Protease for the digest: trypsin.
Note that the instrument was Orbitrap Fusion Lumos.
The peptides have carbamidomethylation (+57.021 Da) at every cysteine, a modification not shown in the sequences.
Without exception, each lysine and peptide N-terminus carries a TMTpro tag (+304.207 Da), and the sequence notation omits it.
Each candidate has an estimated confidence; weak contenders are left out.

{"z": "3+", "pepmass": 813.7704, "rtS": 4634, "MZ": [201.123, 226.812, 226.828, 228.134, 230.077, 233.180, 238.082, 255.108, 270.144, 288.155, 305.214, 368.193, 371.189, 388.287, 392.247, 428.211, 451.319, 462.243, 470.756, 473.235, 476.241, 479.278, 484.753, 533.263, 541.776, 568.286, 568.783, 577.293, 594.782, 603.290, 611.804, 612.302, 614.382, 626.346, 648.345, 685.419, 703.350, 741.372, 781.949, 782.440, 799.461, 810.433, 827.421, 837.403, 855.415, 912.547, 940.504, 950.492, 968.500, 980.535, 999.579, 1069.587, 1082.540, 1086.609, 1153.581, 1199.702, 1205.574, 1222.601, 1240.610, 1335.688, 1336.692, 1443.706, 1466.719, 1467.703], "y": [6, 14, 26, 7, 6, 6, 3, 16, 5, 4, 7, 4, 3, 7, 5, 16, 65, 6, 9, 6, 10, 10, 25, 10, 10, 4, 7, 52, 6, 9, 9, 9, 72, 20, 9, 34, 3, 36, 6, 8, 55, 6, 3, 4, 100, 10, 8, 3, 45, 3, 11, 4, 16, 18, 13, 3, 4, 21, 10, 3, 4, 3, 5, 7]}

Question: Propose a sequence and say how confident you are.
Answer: SSFN(deam)NINASISSINAYK (confident, 99%)

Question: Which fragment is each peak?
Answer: 855.415 b5+, 614.382 y2+, 451.319 y1+, 799.461 y4+, 968.500 b6+, 741.372 b4+, 685.419 y3+, 1222.601 b9-H2O+, 626.346 b3+, 1086.609 y7+, 1082.540 b7+, 1153.581 b8+, 999.579 y6+, 912.547 y5+, 1240.610 b9+, 479.278 b2+, 940.504 a6+, 782.440 y4-NH3+, 305.214 tag ion, 228.134 int. NI, 230.077 int. N(deam)N, 201.123 int. SI, 392.247 b1+, 270.144 int. SIS-H2O, 288.155 int. SIS, 837.403 b5-H2O+, 1069.587 y7-NH3+, 1336.692 b10-H2O+ iso1, 827.421 a5+, 1335.688 b10-H2O+, 950.492 b6-H2O+, 1199.702 y8+